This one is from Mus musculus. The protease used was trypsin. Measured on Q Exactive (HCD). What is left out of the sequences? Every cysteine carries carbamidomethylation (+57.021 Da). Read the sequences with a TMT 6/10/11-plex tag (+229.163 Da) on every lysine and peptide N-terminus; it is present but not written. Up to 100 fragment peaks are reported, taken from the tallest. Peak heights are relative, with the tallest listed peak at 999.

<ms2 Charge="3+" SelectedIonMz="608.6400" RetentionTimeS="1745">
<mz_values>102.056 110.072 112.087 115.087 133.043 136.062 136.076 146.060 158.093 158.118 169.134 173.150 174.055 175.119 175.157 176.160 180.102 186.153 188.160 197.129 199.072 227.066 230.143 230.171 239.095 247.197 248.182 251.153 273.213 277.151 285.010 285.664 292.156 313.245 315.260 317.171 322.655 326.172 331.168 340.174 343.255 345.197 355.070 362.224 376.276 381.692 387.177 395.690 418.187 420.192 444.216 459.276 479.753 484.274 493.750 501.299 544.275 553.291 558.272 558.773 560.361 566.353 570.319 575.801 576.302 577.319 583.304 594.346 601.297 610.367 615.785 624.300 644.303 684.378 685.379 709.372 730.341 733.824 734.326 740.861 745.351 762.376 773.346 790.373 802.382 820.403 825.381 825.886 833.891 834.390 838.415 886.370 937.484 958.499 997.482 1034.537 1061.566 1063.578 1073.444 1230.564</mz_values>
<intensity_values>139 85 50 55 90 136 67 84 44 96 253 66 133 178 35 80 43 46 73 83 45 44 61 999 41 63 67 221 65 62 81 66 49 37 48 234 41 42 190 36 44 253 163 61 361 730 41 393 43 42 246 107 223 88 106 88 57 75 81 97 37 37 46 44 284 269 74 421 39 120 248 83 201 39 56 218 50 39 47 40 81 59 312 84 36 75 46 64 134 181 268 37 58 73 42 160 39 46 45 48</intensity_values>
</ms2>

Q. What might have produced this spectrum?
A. DRCEPVEDW(diox)K - very likely, 90%

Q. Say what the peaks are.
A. 230.171 whole tag; 594.346 y(2); 395.690 b(4)(2+); 376.276 y(1); 773.346 b(4)-NH3; 577.319 y(2)-NH3; 838.415 y(4); 345.197 b(1); 615.785 b(8)(2+); 444.216 b(5)(2+); 251.153 b(2)(2+); 709.372 y(3); 644.303 b(3)-NH3; 331.168 b(3)(2+); 1034.537 y(6); 102.056 imm. E; 493.750 b(6)(2+); 558.773 b(7)(2+)+i; 133.043 imm. C(cam); 484.274 b(2)-NH3; 501.299 b(2); 790.373 b(4); 558.272 b(7)(2+); 820.403 y(4)-H2O; 762.376 a(4); 937.484 y(5); 112.087 imm. R-NH3; 1230.564 b(8); 326.172 internal EPV; 387.177 b(4)-NH3(2+); 322.655 b(3)-NH3(2+)

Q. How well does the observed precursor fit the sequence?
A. Since the calculated m/z is 608.6381, the error works out to +3.1 ppm.

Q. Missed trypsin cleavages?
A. n = 1; after R2.